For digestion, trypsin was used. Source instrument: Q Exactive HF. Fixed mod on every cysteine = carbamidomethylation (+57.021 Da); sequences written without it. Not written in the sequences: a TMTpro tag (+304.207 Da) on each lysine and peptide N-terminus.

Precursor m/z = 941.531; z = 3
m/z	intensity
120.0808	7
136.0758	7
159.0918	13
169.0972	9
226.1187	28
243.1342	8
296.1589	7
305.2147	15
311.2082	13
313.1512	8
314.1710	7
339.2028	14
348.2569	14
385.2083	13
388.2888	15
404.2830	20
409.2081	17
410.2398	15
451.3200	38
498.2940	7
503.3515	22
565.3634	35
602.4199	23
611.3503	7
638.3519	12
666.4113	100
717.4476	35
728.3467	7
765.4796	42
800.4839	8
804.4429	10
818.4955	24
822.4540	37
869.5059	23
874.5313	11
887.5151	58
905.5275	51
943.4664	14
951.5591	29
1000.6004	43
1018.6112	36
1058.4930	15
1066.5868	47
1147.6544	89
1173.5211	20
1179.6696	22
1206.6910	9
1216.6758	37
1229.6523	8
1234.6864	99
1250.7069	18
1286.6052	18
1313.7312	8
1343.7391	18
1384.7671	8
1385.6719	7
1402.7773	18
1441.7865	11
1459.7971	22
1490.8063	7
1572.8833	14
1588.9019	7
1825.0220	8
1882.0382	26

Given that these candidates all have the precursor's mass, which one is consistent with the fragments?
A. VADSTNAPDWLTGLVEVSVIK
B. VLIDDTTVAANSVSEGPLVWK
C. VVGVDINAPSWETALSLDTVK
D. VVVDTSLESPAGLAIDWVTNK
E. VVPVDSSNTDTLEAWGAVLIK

Selected: D, VVVDTSLESPAGLAIDWVTNK. b and y ions that find a matching peak: 2 for A, 2 for B, 3 for C, 21 for D and 3 for E.

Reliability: 0.99
Peak annotations: y1 = 451.3200, y2 = 565.3634, y3 = 666.4113, y4 = 765.4796, y5 = 951.5591, y6 = 1066.5868, y7 = 1179.6696, y8 = 1250.7069, y12 = 1588.9019, b1 = 404.2830, b2 = 503.3515, b3 = 602.4199, b4 = 717.4476, b5 = 818.4955, b6 = 905.5275, b7 = 1018.6112, b8 = 1147.6544, b9 = 1234.6864, b11 = 1402.7773, b12 = 1459.7971, b13 = 1572.8833, b5-H2O = 800.4839, b6-H2O = 887.5151, b7-H2O = 1000.6004, b9-H2O = 1216.6758, b10-H2O = 1313.7312, b11-H2O = 1384.7671, b12-H2O = 1441.7865, a9 = 1206.6910, internal-PA = 169.0972, internal-PAG = 226.1187, internal-LE = 243.1342, internal-SPAG = 313.1512, internal-VVD = 314.1710, internal-PAGL = 339.2028, internal-PAGLA = 410.2398, W immonium = 159.0918, whole tag = 305.2147